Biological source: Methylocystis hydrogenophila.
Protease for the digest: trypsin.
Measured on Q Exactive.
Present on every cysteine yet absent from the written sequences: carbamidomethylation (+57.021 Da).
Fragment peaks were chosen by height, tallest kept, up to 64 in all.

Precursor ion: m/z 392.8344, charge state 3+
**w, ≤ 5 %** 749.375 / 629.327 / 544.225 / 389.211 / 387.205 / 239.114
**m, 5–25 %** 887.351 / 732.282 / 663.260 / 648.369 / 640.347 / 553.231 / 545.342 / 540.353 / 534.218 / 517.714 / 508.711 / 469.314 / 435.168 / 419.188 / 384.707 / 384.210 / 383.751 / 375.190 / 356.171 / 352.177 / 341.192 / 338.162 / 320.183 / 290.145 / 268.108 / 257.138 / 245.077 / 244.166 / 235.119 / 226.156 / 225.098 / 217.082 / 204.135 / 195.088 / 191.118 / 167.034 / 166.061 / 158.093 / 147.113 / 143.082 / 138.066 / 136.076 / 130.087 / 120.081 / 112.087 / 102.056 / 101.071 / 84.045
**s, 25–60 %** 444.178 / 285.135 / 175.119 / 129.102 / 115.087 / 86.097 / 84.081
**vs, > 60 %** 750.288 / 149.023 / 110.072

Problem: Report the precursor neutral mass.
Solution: 1175.481 Da, calculated as (m/z − 1.00728) × 3.

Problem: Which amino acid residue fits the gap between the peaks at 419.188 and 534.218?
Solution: Subtraction gives 115.030, which matches the residue mass of aspartate (D) (115.027).

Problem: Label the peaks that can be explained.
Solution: 175.119: y1+ | 419.188: y3+ | 534.218: y4+ | 663.260: y5+ | 750.288: y6+ | 517.714: y8++ | 553.231: y9++ | 143.082: b2+ | 290.145: b3+ | 887.351: b8+ | 444.178: b8++ | 158.093: y1-NH3+ | 732.282: y6-H2O+ | 508.711: y8-H2O++ | 544.225: y9-H2O++ | 115.087: a2+ | 217.082: int(SE) | 225.098: int(HS) | 245.077: int(ED) | 257.138: int(FH-CO) | 285.135: int(FH) | 356.171: int(AFH) | 84.045: Imm-E-H2O | 102.056: Imm-E | 110.072: Imm-H | 112.087: Imm-R-NH3 | 120.081: Imm-F

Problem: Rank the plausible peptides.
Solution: {"AAFHSEDEDR": "99%"}